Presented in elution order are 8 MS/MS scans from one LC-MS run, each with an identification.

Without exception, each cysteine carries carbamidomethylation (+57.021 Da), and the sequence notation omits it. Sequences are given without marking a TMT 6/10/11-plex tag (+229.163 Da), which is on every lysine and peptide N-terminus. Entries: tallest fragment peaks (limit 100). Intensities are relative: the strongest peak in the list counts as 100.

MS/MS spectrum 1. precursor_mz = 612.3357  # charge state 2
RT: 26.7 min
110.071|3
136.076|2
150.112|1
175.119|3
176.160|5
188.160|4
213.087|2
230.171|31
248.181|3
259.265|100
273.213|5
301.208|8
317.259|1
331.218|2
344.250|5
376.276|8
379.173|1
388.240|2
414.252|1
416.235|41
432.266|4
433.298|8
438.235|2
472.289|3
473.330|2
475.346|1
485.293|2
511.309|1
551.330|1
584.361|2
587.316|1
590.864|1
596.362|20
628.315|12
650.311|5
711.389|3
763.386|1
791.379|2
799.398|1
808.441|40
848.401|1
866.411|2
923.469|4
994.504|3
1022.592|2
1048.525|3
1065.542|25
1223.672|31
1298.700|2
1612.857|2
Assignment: ADPDYGK - 99%
Intensity explained: 53%
Peak assignments:
- 136.076: imm Y
- 230.171: cleaved tag
- 273.213: a(1)+
- 301.208: b(1)+
- 376.276: y(1)+
- 388.240: a(2)+
- 416.235: b(2)+
- 433.298: y(2)+
- 485.293: a(3)+
- 596.362: y(3)+
- 628.315: b(4)+
- 711.389: y(4)+
- 763.386: a(5)+
- 791.379: b(5)+
- 808.441: y(5)+
- 848.401: b(6)+
- 923.469: y(6)+
- 1223.672: prec+

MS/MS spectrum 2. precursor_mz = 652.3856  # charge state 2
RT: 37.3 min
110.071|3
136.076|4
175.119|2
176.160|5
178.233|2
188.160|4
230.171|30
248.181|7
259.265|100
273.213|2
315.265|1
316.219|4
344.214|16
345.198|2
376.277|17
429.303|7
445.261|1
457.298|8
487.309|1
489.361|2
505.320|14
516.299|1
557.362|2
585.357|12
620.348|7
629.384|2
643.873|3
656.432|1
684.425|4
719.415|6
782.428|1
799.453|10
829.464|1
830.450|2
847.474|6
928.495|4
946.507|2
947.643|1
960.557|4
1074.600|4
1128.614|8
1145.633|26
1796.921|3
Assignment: NIQVDEK - 99%
Intensity explained: 47%
Peak assignments:
- 230.171: cleaved tag
- 316.219: a(1)+
- 344.214: b(1)+
- 376.277: y(1)+
- 429.303: a(2)+
- 457.298: b(2)+
- 487.309: y(2)-H2O+
- 505.320: y(2)+
- 557.362: a(3)+
- 585.357: b(3)+
- 620.348: y(3)+
- 643.873: prec-NH3++
- 656.432: a(4)+
- 684.425: b(4)+
- 719.415: y(4)+
- 782.428: b(5)-NH3+
- 799.453: b(5)+
- 829.464: y(5)-H2O+
- 830.450: y(5)-NH3+
- 847.474: y(5)+
- 928.495: b(6)+
- 960.557: y(6)+

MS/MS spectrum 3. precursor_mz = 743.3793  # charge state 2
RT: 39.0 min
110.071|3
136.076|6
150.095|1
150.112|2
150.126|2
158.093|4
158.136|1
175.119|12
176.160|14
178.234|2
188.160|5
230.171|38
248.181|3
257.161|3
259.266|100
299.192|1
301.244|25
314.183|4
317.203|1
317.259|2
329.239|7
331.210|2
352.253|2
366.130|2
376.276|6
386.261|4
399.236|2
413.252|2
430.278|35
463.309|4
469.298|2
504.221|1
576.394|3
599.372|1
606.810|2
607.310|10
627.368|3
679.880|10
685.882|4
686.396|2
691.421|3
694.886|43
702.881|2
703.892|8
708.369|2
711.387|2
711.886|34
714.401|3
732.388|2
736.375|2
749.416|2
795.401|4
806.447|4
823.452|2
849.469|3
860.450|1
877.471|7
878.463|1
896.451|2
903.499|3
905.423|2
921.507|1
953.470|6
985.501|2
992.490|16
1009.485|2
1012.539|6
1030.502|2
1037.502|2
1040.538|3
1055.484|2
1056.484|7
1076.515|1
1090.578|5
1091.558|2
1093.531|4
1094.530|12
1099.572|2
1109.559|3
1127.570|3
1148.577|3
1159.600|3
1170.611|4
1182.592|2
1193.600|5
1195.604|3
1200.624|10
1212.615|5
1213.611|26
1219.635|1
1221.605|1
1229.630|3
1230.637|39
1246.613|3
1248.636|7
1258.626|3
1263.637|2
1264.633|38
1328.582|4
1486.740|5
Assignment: VGM(+15.99)GTSYDVGVR - 99%
Intensity explained: 27%
Peak assignments:
- 136.076: imm Y
- 158.093: y(1)-NH3+
- 175.119: y(1)+
- 230.171: cleaved tag
- 257.161: y(2)-NH3+
- 301.244: a(1)+
- 314.183: y(3)-NH3+
- 329.239: b(1)+
- 331.210: y(3)+
- 386.261: b(2)+
- 413.252: y(4)-NH3+
- 430.278: y(4)+
- 469.298: b(3)-CH4SO+
- 627.368: b(5)-CH4SO+
- 708.369: y(6)+
- 711.387: prec-CH4SO++
- 714.401: b(6)-CH4SO+
- 795.401: y(7)+
- 896.451: y(8)+
- 953.470: y(9)+
- 992.490: b(8)-CH4SO+
- 1056.484: b(8)+
- 1091.558: b(9)-CH4SO+
- 1093.531: y(11)-CH4SO+
- 1148.577: b(10)-CH4SO+
Likely interfering peptide: RAYEQYSAQPDDLSK [z=3] - y(1)+ 376.276, y(2)+ 463.309, y(3)+ 576.394, y(4)+ 691.421, b(4)+ 749.416, y(5)+ 806.447, b(5)+ 877.471, y(6)+ 903.499, b(6)+ 1040.538, b(7)+ 1127.570

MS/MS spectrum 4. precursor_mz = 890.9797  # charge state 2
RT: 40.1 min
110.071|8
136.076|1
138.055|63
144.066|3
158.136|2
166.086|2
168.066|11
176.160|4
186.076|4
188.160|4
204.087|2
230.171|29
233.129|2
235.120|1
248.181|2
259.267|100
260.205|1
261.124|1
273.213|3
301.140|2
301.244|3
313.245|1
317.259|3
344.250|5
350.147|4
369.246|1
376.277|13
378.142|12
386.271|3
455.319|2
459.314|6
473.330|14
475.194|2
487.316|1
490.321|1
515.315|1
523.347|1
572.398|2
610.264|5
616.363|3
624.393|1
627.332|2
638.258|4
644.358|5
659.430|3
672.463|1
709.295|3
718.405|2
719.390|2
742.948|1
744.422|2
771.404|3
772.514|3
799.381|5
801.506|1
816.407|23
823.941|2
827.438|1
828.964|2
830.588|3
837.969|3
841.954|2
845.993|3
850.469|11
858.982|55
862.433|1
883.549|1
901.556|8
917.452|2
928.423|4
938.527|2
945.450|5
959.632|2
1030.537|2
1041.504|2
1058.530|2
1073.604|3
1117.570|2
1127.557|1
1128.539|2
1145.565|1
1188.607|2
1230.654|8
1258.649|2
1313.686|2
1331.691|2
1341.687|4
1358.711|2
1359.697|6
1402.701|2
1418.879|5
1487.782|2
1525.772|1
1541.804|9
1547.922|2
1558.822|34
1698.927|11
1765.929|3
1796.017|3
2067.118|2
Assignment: REEGDEISLM(+15.99)K - 90%
Intensity explained: 33%
Peak assignments:
- 230.171: cleaved tag
- 376.277: y(1)+
- 386.271: b(1)+
- 459.314: y(2)-CH4SO+
- 487.316: a(2)+
- 515.315: b(2)+
- 572.398: y(3)-CH4SO+
- 616.363: a(3)+
- 627.332: b(3)-NH3+
- 644.358: b(3)+
- 659.430: y(4)-CH4SO+
- 772.514: y(5)-CH4SO+
- 799.381: b(5)-NH3+
- 816.407: b(5)+
- 858.982: prec-CH4SO++
- 901.556: y(6)-CH4SO+
- 917.452: a(6)+
- 928.423: b(6)-NH3+
- 945.450: b(6)+
- 1030.537: a(7)+
- 1041.504: b(7)-NH3+
- 1058.530: b(7)+
- 1073.604: y(8)-CH4SO+
- 1117.570: a(8)+
- 1127.557: b(8)-H2O+
- 1128.539: b(8)-NH3+
- 1145.565: b(8)+
- 1230.654: a(9)+
- 1258.649: b(9)+
- 1331.691: y(10)-CH4SO+
- 1341.687: b(10)-CH4SO+

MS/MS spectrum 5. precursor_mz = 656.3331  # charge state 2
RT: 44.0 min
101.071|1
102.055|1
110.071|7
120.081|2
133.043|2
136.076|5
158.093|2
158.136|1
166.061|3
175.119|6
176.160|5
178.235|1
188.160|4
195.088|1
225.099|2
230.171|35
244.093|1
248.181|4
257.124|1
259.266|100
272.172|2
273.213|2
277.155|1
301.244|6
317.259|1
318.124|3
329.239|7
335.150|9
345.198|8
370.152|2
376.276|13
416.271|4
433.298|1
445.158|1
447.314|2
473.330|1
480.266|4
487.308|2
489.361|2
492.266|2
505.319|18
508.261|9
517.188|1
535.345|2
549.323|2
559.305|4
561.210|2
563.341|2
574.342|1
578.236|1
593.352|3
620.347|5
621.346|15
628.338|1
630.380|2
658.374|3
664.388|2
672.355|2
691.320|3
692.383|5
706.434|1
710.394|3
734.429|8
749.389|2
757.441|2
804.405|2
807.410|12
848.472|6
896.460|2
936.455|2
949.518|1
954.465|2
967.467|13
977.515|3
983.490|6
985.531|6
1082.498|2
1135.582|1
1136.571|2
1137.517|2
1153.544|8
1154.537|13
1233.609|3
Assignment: DYLLNECR - 99%
Intensity explained: 32%
Peak assignments:
- 102.055: imm E
- 133.043: imm C(cam)
- 136.076: imm Y
- 158.093: y(1)-NH3+
- 175.119: y(1)+
- 230.171: cleaved tag
- 318.124: y(2)-NH3+
- 335.150: y(2)+
- 345.198: b(1)+
- 480.266: a(2)+
- 508.261: b(2)+
- 561.210: y(4)-NH3+
- 578.236: y(4)+
- 593.352: a(3)+
- 621.346: b(3)+
- 691.320: y(5)+
- 706.434: a(4)+
- 734.429: b(4)+
- 804.405: y(6)+
- 848.472: b(5)+
- 949.518: a(6)+
- 967.467: y(7)+
- 977.515: b(6)+
Likely interfering peptide: VSFEDEK [z=2] - y(1)+ 376.276, b(2)+ 416.271, y(2)+ 505.319, b(3)+ 563.341, y(3)+ 620.347, b(4)+ 692.383, y(4)+ 749.389, b(5)+ 807.410, y(5)+ 896.460, b(6)+ 936.455, y(6)+ 983.490

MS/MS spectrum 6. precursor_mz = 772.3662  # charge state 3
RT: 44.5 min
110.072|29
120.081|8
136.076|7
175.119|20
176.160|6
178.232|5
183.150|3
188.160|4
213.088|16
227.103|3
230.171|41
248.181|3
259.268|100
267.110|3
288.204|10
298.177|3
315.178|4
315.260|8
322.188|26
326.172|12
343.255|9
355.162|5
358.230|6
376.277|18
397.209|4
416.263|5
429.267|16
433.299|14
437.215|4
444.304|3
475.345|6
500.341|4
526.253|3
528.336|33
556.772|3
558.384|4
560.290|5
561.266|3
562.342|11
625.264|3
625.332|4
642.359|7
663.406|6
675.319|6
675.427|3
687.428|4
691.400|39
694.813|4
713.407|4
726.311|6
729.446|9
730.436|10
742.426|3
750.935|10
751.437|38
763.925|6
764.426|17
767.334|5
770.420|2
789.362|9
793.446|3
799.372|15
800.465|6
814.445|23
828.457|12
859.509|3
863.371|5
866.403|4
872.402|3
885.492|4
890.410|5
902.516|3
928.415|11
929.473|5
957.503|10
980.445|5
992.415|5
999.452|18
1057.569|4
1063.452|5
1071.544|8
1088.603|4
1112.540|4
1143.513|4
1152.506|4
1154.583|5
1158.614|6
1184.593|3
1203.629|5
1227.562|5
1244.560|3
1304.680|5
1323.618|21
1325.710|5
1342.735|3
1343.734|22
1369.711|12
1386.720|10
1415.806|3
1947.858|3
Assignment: QAVYHENTYNVNTDDFR - 99%
Intensity explained: 32%
Peak assignments:
- 110.072: imm H
- 120.081: imm F
- 136.076: imm Y
- 175.119: y(1)+
- 230.171: cleaved tag
- 322.188: y(2)+
- 358.230: b(1)+
- 429.267: b(2)+
- 437.215: y(3)+
- 500.341: a(3)+
- 528.336: b(3)+
- 663.406: a(4)+
- 691.400: b(4)+
- 767.334: y(6)+
- 800.465: a(5)+
- 828.457: b(5)+
- 866.403: y(7)+
- 957.503: b(6)+
- 980.445: y(8)+
- 1071.544: b(7)+
- 1143.513: y(9)+
- 1154.583: b(8)-H2O+
- 1244.560: y(10)+

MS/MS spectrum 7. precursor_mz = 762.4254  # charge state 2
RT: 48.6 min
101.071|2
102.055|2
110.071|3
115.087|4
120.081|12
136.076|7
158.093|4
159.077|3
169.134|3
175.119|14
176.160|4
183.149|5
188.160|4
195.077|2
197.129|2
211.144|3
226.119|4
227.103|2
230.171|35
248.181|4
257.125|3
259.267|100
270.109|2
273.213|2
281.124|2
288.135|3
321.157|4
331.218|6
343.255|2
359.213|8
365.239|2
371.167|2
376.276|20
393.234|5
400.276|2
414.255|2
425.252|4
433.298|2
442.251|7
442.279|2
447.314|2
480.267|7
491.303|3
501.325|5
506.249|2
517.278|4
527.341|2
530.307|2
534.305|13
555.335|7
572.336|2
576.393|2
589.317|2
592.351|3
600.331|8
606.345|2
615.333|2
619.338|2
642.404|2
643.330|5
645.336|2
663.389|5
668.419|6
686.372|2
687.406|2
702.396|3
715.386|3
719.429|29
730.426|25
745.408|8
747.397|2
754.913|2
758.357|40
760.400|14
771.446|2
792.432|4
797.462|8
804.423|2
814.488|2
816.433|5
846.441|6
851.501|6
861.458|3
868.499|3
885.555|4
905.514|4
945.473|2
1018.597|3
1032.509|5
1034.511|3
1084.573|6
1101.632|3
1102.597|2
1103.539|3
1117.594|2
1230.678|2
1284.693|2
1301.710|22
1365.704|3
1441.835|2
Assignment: EM(+15.99)ILEATDK - 90%
Intensity explained: 26%
Peak assignments:
- 102.055: imm E
- 230.171: cleaved tag
- 331.218: a(1)+
- 359.213: b(1)+
- 376.276: y(1)+
- 442.251: b(2)-CH4SO+
- 491.303: y(2)+
- 506.249: b(2)+
- 555.335: b(3)-CH4SO+
- 592.351: y(3)+
- 619.338: b(3)+
- 663.389: y(4)+
- 668.419: b(4)-CH4SO+
- 730.426: prec-CH4SO++
- 792.432: y(5)+
- 797.462: b(5)-CH4SO+
- 861.458: b(5)+
- 868.499: b(6)-CH4SO+
- 905.514: y(6)+
- 1018.597: y(7)+
- 1084.573: b(8)-CH4SO+
- 1101.632: y(8)-CH4SO+

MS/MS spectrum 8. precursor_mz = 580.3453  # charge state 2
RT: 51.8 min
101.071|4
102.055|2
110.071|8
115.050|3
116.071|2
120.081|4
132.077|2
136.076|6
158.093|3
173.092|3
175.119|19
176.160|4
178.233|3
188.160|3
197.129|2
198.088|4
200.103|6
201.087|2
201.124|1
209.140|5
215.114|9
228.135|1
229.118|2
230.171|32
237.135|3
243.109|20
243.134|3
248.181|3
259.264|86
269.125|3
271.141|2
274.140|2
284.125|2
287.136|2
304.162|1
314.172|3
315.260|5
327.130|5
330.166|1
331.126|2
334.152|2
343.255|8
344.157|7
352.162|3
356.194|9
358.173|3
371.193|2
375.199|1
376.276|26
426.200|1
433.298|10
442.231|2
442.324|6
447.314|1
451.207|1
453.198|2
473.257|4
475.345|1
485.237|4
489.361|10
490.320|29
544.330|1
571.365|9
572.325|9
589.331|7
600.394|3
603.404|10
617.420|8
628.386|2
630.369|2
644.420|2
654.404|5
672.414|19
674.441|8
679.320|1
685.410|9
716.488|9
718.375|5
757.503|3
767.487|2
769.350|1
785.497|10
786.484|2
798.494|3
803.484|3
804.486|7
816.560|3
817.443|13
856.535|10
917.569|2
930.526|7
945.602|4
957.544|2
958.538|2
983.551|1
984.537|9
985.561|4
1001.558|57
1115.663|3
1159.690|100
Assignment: LVETLAER - 99%
Intensity explained: 35%
Peak assignments:
- 102.055: imm E
- 158.093: y(1)-NH3+
- 175.119: y(1)+
- 230.171: cleaved tag
- 287.136: y(2)-NH3+
- 304.162: y(2)+
- 315.260: a(1)+
- 343.255: b(1)+
- 358.173: y(3)-NH3+
- 375.199: y(3)+
- 442.324: b(2)+
- 571.365: b(3)+
- 589.331: y(5)+
- 644.420: a(4)+
- 654.404: b(4)-H2O+
- 672.414: b(4)+
- 718.375: y(6)+
- 757.503: a(5)+
- 767.487: b(5)-H2O+
- 785.497: b(5)+
- 817.443: y(7)+
- 856.535: b(6)+
- 1159.690: prec+

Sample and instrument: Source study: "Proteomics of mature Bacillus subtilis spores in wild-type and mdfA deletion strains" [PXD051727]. The material is from Bacillus subtilis PY79. Sample conditions: strain: PY79; material: mature spores; extract: high pH reversed-phase peptide fraction; fraction: 2. Proteolysis: trypsin. Analysis was carried out on Orbitrap Fusion.